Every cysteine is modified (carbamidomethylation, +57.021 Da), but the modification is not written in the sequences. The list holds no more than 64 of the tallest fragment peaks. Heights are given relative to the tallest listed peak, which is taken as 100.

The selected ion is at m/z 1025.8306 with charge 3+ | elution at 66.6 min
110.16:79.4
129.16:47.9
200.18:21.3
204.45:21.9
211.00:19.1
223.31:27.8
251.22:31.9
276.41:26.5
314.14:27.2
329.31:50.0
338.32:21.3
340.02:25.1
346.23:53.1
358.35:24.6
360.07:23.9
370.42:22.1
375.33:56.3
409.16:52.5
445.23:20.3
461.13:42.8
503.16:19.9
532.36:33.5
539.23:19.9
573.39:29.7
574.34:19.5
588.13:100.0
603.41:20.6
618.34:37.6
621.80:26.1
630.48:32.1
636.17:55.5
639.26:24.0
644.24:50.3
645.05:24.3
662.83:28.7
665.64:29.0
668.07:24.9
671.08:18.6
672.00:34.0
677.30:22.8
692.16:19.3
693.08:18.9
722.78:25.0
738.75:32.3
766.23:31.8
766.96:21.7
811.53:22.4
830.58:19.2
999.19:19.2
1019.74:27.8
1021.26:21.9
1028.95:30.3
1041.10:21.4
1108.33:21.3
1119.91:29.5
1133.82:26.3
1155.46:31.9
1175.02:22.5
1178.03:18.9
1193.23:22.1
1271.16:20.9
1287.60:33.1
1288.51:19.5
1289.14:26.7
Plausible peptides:
1. KMDEYVASLHLPSFDAHLTELTDDQAK as its M+1 isotope [65%]
2. none of these [35%]
Measured neutral mass: 3074.470 Da (M+1 peak)
Fragment matches:
  346.23 y3
  461.13 y4
  677.30 y6
  1119.91 y20(2+)
  1155.46 y21(2+)
  375.33 b3
  766.23 b6
  588.13 b10(2+)
  1287.60 b11
  644.24 b11(2+)
  129.16 y1-18
  200.18 y2-18
  639.26 a5
  110.16 imm. H
  1288.51 b11 M+1

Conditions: The study covers Homo sapiens and Mus musculus. The sample: genotype: Abca4-/-Rdh8-/- double knockout; material: retina. The protease used was trypsin. The mass spectrometer used was Orbitrap Fusion Lumos, with HCD as the fragmentation method. Fragment masses are of low resolution, good to about 0.5 m/z.